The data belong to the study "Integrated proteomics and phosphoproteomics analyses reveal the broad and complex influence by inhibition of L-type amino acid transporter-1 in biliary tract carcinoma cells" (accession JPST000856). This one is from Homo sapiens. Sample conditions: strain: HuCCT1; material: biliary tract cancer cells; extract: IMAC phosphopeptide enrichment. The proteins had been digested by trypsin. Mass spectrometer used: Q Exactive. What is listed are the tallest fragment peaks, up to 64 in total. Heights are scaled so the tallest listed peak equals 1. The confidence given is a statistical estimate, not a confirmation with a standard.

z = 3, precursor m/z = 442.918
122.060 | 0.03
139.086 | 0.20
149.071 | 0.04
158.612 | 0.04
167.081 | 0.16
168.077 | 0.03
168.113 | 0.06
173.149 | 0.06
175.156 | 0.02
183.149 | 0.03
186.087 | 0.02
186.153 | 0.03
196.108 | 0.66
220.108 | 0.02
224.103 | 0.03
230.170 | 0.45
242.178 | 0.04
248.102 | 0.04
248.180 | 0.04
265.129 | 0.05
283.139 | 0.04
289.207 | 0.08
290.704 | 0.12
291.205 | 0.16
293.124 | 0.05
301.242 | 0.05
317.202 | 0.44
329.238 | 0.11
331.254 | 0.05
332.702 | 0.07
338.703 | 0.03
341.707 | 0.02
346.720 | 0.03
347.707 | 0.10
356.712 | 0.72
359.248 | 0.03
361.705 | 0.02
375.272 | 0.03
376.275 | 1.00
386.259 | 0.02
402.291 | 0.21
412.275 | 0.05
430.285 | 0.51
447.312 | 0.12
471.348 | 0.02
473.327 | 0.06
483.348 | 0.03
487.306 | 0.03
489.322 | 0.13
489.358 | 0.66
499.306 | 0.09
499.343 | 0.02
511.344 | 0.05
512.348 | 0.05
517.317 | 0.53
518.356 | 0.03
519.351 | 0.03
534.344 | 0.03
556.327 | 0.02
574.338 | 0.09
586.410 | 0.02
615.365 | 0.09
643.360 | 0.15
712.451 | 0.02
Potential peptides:
1. (+229.16)-SLSGS(+79.97)PLK(+229.16) (prob. 0.99)
Modifications: a TMT 6/10/11-plex tag on the N-terminus, phosphorylation on S5 and a TMT 6/10/11-plex tag on K8
Formula: C50[13C]8H102N11[15N]2O19P
Bonds covered: 7 of 7
Marked peaks: y1 at 376.275; y2 at 489.358; y3 at 586.410; b1 at 317.202; b2 at 430.285; b3 at 517.317; b4 at 574.338; y1-NH3 at 359.248; y2-H2O at 471.348; y5-H3PO4 at 712.451; b2-H2O at 412.275; b3-H2O at 499.306; b4-H2O at 556.327; b5-H3PO4 at 643.360; a1 at 289.207; a2 at 402.291; a3 at 489.322; tag ion at 230.170